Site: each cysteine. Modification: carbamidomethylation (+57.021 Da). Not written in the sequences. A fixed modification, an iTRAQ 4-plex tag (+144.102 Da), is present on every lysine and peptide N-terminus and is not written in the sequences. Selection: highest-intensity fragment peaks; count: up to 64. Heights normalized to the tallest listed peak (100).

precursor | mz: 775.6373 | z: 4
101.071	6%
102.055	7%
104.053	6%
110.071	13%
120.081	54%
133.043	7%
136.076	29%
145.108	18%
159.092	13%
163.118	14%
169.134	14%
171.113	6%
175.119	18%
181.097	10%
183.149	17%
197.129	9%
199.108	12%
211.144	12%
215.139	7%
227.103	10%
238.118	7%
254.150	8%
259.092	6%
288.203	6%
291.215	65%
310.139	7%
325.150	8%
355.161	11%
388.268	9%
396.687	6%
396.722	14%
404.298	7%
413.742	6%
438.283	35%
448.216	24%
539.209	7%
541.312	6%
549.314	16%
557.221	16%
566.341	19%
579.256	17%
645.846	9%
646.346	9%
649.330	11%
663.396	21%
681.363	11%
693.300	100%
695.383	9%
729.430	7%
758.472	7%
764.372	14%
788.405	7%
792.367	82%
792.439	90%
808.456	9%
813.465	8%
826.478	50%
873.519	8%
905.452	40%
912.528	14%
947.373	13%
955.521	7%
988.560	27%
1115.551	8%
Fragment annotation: y1 = 291.215 | y2 = 438.283 | y3 = 566.341 | y4 = 695.383 | y5 = 792.439 | y5++ = 396.722 | y7 = 988.560 | b3 = 448.216 | b4 = 579.256 | b5 = 693.300 | b6 = 792.367 | b7 = 905.452 | y3-NH3 = 549.314 | a6 = 764.372 | internal PV-CO = 169.134 | internal PT-CO = 171.113 | internal PT-H2O = 181.097 | internal IP-CO = 183.149 | internal PV = 197.129 | internal PT = 199.108 | internal IP = 211.144 | internal PE = 227.103 | internal PEQ = 355.161 | internal PTEGGD = 557.221 | immonium Q = 101.071 | immonium E = 102.055 | immonium M = 104.053 | immonium F = 120.081 | tag ion = 145.108
Proposed peptides: {"SSEMNVLIPTEGGDFNEFPVPEQFK": "strong"}
Share of listed intensity explained: 67% | Cleavages seen: 11 of 24 | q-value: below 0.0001 | From protein: Adenylyl cyclase-associated protein 1 (Cap1, P40124) | Location: 433-457 | Species: Mus musculus

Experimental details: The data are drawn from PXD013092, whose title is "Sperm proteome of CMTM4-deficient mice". The sample was obtained from Mus musculus. Experimental condition: material: sperm; itraq mix: Cmtm4 knockout and wild type. Protease: trypsin. The instrument used was Q Exactive.